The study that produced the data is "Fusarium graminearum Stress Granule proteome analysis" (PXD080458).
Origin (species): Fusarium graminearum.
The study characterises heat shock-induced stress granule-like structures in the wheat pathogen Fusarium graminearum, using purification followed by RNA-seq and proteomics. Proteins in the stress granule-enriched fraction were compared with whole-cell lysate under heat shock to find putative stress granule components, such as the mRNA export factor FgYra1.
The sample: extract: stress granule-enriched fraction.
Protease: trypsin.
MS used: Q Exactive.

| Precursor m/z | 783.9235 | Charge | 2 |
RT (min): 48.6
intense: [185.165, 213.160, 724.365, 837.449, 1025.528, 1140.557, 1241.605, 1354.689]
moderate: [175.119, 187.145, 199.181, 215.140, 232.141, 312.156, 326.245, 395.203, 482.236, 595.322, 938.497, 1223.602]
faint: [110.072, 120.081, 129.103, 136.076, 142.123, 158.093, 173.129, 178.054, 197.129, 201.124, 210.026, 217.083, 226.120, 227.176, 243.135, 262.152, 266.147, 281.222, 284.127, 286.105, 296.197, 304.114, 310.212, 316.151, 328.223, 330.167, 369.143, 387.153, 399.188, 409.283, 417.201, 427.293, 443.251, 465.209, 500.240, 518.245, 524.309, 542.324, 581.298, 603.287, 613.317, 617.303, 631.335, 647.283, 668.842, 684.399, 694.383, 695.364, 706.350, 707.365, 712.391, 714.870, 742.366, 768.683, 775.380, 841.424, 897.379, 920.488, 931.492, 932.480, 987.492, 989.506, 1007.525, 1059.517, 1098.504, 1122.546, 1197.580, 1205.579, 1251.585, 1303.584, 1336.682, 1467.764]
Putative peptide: VLITDSTLELSYGR, probability 0.99
Modified residues: none | Formula: C69H115N17O24 | Protein: ABC transporter domain-containing protein (FUG_LOCUS511844, A0A4E9EJE0) | Observed mass: 1565.832 Da
Peak assignments:
136.076 → imm. Y
158.093 → y1-NH3
173.129 → int. LS-CO
175.119 → y1
185.165 → a2
187.145 → int. IT-CO
197.129 → int. IT-H2O
199.181 → int. LI-CO
201.124 → int. LS
213.160 → b2
215.140 → int. IT
217.083 → int. TD
227.176 → int. LI
232.141 → y2
243.135 → int. LE
286.105 → int. TDS-H2O
304.114 → int. TDS
310.212 → int. LIT-H2O
312.156 → int. ITD-H2O
326.245 → b3
328.223 → int. LIT
330.167 → int. ITD
395.203 → y3
409.283 → b4-H2O
417.201 → int. ITDS
427.293 → b4
443.251 → int. LITD
465.209 → y4-NH3
482.236 → y4
524.309 → b5-H2O
542.324 → b5
595.322 → y5
668.842 → y12-H2O(2+)
706.350 → y6-H2O
712.391 → b7-H2O
724.365 → y6
837.449 → y7
920.488 → y8-H2O
938.497 → y8
1007.525 → y9-H2O
1025.528 → y9
1122.546 → y10-H2O
1140.557 → y10
1223.602 → y11-H2O
1241.605 → y11
1336.682 → y12-H2O
1354.689 → y12
1467.764 → y13